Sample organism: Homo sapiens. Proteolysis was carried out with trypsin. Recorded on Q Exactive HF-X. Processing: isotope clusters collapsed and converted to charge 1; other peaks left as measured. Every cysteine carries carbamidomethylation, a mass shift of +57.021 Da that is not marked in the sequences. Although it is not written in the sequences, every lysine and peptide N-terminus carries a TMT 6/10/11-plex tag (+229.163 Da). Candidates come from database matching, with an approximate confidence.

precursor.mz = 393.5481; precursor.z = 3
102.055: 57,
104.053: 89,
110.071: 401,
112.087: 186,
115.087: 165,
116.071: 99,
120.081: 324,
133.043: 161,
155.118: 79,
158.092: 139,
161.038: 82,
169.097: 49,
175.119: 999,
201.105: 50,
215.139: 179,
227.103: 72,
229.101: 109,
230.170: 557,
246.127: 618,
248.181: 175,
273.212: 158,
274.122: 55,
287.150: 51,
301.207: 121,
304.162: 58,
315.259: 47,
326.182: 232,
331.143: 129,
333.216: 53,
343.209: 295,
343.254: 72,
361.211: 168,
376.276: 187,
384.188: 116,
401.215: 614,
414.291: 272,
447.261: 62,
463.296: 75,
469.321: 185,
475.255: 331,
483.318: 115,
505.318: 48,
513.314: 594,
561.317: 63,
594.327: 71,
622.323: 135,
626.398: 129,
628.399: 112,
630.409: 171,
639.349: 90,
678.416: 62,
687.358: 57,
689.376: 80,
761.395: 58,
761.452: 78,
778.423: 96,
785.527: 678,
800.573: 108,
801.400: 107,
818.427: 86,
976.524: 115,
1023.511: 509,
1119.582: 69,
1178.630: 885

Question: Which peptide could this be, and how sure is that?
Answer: MNFRPER (99%)

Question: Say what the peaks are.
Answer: 102.055 [immonium E] | 104.053 [immonium M] | 112.087 [immonium R-NH3] | 120.081 [immonium F] | 158.092 [y_1-NH3+] | 175.119 [y_1+] | 230.170 [intact tag] | 304.162 [y_2+] | 333.216 [a_1+] | 361.211 [b_1+] | 384.188 [y_3-NH3+] | 401.215 [y_3+] | 447.261 [a_2+] | 475.255 [b_2+] | 594.327 [a_3+] | 622.323 [b_3+] | 687.358 [y_5-NH3+] | 761.395 [b_4-NH3+] | 778.423 [b_4+] | 801.400 [y_6-NH3+] | 818.427 [y_6+] | 1178.630 [prec+]

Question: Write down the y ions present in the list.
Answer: y1, y2, y3 and y6.

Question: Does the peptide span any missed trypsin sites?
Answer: It has none.